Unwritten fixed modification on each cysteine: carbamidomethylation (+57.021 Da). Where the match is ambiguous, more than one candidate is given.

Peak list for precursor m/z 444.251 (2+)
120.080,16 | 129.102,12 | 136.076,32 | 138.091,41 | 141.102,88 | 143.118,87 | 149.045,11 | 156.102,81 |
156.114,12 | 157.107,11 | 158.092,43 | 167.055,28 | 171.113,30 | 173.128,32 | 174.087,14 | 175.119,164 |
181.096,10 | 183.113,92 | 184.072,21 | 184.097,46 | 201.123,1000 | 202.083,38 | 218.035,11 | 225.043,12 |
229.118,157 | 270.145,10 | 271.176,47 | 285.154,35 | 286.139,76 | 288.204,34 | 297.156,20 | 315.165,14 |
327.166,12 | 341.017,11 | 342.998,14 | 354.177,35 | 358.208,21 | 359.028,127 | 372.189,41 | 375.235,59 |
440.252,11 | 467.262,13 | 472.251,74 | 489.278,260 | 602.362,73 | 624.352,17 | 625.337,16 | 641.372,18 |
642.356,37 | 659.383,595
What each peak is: 175.119: y1 +R; 288.204: y2 +I; 375.235: y3 +S; 489.278: y4 +N; 602.362: y5 +I; 659.383: y6 +G; 229.118: b2 +DL; 286.139: b3 +G; 157.107: y1-H2O; 158.092: y1-NH3; 271.176: y2-NH3; 358.208: y3-NH3; 472.251: y4-NH3; 641.372: y6-H2O; 642.356: y6-NH3; 201.123: a2; 143.118: internal-LG-CO; 171.113: internal-LG; 174.087: internal-NS-CO; 184.072: internal-NS-H2O; 202.083: internal-NS; 285.154: internal-GIN; 297.156: internal-INS-H2O; 315.165: internal-INS; 372.189: internal-GINS
What it could be:
1. DLGINSIR (prob. 99%)
Modified residues: none
Chemical formula: C37H66N12O13
Monoisotopic mass: 886.4872 Da
Bonds covered: 6 of 7
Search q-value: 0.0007
Protein: X8 domain-containing protein (PROFUN_08340, A0A2P6NI47)
Location: 569-576
Species: Planoprotostelium fungivorum

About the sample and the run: The study's record names Lodderomyces parapsilosis and Planoprotostelium fungivorum. Experimental condition: material: amoeba trophozoite cytoplasmic granules; medium: 2 mM phosphate buffer with Candida parapsilosis as food; extract: 2% acetic acid extract of membrane pellet, 10 kDa concentrated. Peptides were generated by digestion with trypsin. For these measurements the instrument was Q Exactive HF.